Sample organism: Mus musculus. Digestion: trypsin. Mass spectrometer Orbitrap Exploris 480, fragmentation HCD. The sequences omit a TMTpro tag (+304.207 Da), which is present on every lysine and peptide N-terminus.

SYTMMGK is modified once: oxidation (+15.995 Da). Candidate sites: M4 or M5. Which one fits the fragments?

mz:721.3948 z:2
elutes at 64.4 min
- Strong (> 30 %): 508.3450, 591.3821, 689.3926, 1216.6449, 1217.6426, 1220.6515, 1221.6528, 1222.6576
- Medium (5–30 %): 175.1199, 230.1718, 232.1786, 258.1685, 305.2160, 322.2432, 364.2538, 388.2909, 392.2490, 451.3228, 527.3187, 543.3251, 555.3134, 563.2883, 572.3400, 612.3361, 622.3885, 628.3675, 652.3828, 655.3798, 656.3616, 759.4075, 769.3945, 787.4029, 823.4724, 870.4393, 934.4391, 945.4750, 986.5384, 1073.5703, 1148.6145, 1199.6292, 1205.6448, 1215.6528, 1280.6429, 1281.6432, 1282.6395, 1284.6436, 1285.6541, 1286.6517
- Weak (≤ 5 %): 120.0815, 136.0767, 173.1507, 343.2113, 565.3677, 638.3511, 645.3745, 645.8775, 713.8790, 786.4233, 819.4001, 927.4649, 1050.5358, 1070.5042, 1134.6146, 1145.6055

Localization to M5 is in line with y3 at 655.3798 and b4 at 787.4029; localization to M4 is not. M5 is the site: SYTMM[Oxidation]GK.

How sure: 99%
Peaks accounted for:
  451.3228 y1 +K
  508.3450 y2 +G
  655.3798 y3 +M[Oxidation]
  786.4233 y4 +M
  1050.5358 y6 +YT
  392.2490 b1 +S
  555.3134 b2 +Y
  656.3616 b3 +T
  787.4029 b4 +M
  934.4391 b5 +M[Oxidation]
  591.3821 y3-CH4SO
  823.4724 y5-CH4SO
  870.4393 y5-NH3
  986.5384 y6-CH4SO
  638.3511 b3-H2O
  769.3945 b4-H2O
  927.4649 b6-CH4SO
  364.2538 a1
  527.3187 a2
  628.3675 a3
  759.4075 a4
  689.3926 parent-CH4SO++
  136.0767 imm(Y)
  305.2160 tag ion